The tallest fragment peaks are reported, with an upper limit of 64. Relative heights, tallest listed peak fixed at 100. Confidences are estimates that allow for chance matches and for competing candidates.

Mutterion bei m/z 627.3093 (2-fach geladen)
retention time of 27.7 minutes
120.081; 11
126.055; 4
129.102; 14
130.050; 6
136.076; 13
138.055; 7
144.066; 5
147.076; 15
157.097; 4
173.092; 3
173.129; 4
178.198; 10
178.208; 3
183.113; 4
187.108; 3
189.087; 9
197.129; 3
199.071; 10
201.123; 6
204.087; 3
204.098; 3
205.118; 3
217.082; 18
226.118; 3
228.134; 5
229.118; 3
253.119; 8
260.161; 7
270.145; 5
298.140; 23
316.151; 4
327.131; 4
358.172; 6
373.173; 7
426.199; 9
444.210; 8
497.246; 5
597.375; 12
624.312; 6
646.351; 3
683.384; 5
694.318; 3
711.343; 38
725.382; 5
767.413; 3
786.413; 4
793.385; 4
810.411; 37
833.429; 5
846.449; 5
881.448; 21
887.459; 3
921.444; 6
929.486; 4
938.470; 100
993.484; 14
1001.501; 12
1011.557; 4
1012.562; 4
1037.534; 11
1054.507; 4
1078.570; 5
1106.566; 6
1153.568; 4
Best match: DTVGAVSRTNFS
Confidence: very high
Elemental formula: C52H84N16O20 | Monoisotopic mass: 1252.6048 Da | Intensity explained: 67% | Cleavages seen: 9 of 11 | Measured neutral mass: 1252.604 Da | Residues whose order the peaks leave open: D1-T2, F11-S12
Peak annotations: 120.081 [imm. F], 129.102 [int(VG-CO)], 157.097 [int(VG)], 173.129 [int(TV-CO)], 183.113 [int(TV-H2O)], 187.108 [int(VS)], 189.087 [a2+], 199.071 [b2-H2O+], 201.123 [int(TV)], 217.082 [b2+], 228.134 [int(VGA)], 253.119 [y2+], 298.140 [b3-H2O+], 316.151 [b3+], 373.173 [b4+], 426.199 [b5-H2O+], 444.210 [b5+], 624.312 [y5+], 694.318 [y6-NH3+], 711.343 [y6+], 786.413 [b8+], 793.385 [y7-NH3+], 810.411 [y7+], 881.448 [y8+], 887.459 [b9+], 921.444 [y9-NH3+], 938.470 [y9+], 1001.501 [b10+], 1037.534 [y10+]

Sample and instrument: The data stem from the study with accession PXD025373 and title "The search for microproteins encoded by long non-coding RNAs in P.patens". Species: Physcomitrium patens. The sample: material: gametophore; extract: endogenous peptides. The peptides were not produced by a protease digestion step. Instrument: Q Exactive HF (fragmentation by HCD).